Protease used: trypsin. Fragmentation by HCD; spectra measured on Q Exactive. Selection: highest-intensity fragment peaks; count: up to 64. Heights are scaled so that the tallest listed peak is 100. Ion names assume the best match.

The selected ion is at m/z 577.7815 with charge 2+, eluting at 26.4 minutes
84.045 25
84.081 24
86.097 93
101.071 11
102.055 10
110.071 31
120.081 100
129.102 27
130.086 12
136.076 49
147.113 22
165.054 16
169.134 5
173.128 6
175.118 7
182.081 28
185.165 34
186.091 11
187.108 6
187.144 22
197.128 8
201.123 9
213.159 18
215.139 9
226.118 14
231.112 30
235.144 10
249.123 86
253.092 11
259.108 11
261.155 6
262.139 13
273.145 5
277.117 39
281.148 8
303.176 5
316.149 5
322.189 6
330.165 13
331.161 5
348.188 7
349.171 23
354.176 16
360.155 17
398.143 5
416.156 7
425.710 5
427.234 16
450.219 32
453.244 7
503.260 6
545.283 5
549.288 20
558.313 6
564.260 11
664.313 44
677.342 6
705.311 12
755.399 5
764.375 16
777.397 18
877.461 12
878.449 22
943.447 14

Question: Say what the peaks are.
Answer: E-H2O immonium 84.045, K-NH3 immonium 84.081, L/I immonium 86.097, a1 102.055, F immonium 120.081, y1-H2O 129.102, y1-NH3 130.086, y1 147.113, int VT-CO 173.128, int TL-CO 187.144, int TL-H2O 197.128, int VT 201.123, int TL 215.139, a2 249.123, b2-H2O 259.108, y2 262.139, b2 277.117, int DVT 316.149, int TLD 330.165, y3-H2O 331.161, y3 349.171, b3-H2O 360.155, y4 450.219, y5 549.288, y6 664.313, y7 777.397, y8 878.449

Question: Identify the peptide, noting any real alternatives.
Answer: EFTLDVTSDK [almost certain]

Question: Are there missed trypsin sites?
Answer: None present.

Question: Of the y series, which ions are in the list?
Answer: y1, y2, y3, y4, y5, y6, y7 and y8.

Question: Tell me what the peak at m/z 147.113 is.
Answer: The ion y1 accounts for m/z 147.113: the last residue (K), charge 1+.